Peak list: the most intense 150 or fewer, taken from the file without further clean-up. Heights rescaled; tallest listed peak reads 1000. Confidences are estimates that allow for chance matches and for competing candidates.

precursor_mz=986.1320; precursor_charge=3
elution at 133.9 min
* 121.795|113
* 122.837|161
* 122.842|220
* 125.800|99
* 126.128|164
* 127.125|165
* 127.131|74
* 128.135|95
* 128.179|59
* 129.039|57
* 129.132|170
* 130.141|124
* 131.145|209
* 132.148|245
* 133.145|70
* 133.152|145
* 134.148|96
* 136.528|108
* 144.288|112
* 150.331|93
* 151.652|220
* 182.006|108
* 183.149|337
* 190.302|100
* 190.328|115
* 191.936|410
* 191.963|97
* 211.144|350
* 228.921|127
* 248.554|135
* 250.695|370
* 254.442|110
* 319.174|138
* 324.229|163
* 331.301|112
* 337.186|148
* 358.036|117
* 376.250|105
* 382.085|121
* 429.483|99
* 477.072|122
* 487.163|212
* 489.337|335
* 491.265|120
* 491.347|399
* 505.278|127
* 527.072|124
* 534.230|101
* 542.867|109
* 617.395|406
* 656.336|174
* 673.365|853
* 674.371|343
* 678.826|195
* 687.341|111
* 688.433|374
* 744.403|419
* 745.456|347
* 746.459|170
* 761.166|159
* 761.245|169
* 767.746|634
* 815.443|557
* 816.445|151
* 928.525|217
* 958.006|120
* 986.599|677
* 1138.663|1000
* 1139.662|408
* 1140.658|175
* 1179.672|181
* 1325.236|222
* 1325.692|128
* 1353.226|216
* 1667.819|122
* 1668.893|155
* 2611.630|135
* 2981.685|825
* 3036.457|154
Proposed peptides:
#1 (tmtpro)-AIQAGC(cam)S(ph)QDDDC(cam)LPLLAAPASVSGR (prob. 99%)
Molecular formula: C113[13C]7H200N33[15N]2O45PS2
Calculated monoisotopic mass: 2955.3792 Da
Mass error: -1.7 ppm
Bond coverage: 12 of 24
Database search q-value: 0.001
From protein: Disks large-associated protein 3 (Dlgap3, Q6PFD5)
Observed mass: 2955.374 Da
Stretches of unproven order: C6-L13, P14-L15, P19-A20, S21-V22, S23-R25
Fragment ions:
reporter 126.128
reporter 127.125
reporter 127.131
reporter 128.135
reporter 129.132
reporter 130.141
reporter 131.145
reporter 132.148
reporter 133.145
reporter 133.152
reporter 134.148
y3 319.174
internal LPL 324.229
y7++ 337.186
b1 376.250
b2 489.337
y5 505.278
b3 617.395
y7-NH3 656.336
y7 673.365
y7 iso1 674.371
b4 688.433
y8 744.403
b5 745.456
b5 iso1 746.459
y9 815.443
y9 iso1 816.445
y10 928.525
y12 1138.663
y12 iso1 1139.662
y12 iso2 1140.658

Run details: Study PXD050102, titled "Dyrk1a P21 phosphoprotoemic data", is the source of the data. Sample: Mus musculus. The study characterises knock-in mice carrying a human autism-linked Dyrk1a frameshift mutation (I48K) and tests whether early chronic lithium treatment rescues their phenotypes. Whole-brain phospho-proteomes were compared between wild-type and mutant mice, vehicle- or lithium-treated, at postnatal day 21. Only two fraction runs are deposited, so each run likely holds several conditions. Digested with trypsin. For these measurements the instrument was Orbitrap Fusion and fragmentation was done by HCD.